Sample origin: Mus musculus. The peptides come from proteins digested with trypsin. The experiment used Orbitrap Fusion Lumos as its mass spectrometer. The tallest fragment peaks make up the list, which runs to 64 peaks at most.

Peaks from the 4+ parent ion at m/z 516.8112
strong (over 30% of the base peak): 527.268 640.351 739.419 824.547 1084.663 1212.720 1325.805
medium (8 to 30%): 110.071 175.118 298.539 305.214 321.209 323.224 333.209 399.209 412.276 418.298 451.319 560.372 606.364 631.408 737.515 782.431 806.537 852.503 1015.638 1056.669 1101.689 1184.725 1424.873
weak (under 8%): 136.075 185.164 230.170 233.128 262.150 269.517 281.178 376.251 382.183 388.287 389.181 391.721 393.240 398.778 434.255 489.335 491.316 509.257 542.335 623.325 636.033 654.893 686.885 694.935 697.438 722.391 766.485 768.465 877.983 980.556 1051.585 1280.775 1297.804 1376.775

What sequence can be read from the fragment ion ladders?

Converting the precursor at m/z 516.8112 (4+) to neutral mass gives 2063.216 Da.

y series from the C-terminal end, starting value H2O + H+ (19.018):
y1 175.118: +156.100 = R
y2 262.150: +87.032 = S
y3 399.209: +137.059 = H
y4 527.268: +128.059 = Q
y5 640.351: +113.083 = L/I
y6 739.419: +99.068 = V
y7 852.503: +113.084 = L/I
y8 980.556: +128.053 = Q
Remaining mass between the last y ion and MH+: 1083.67 = an unassigned stretch

Reading the b ions from the N-terminus, with a proton (1.007) as the start:
b1 737.515: +736.508 = K(+304.21) with the terminal +304.21
b2 824.547: +87.032 = S
b4 1084.663: +260.116 = a mass that would fit L/I + M(+15.99), or P + Y
b5 1212.720: +128.057 = Q
b6 1325.805: +113.085 = L/I
b7 1424.873: +99.068 = V

These steps get as far as (tmtpro)-K(tmtpro)S<gap 260.116>QLVLQHSR, leaving the gaps open. L = Leu or Ile.

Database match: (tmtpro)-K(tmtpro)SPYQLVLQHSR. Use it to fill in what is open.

260.116 Da is PY, whose residues add up to 260.116.
Peptide mass: 2063.214 Da (calculated).

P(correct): 99%
Interpreted peaks:
175.12 → y1
262.15 → y2
399.21 → y3
527.27 → y4
640.35 → y5
739.42 → y6
852.50 → y7
980.56 → y8
737.52 → b1
824.55 → b2
1084.66 → b4
1212.72 → b5
1325.81 → b6
1424.87 → b7
382.18 → y3-NH3
509.26 → y4-H2O
623.33 → y5-NH3
722.39 → y6-NH3
806.54 → b2-H2O
654.89 → b6-NH3++
1056.67 → a4
1184.73 → a5
1297.80 → a6
389.18 → internal PYQ
110.07 → H immonium
136.08 → Y immonium
305.21 → cleaved tag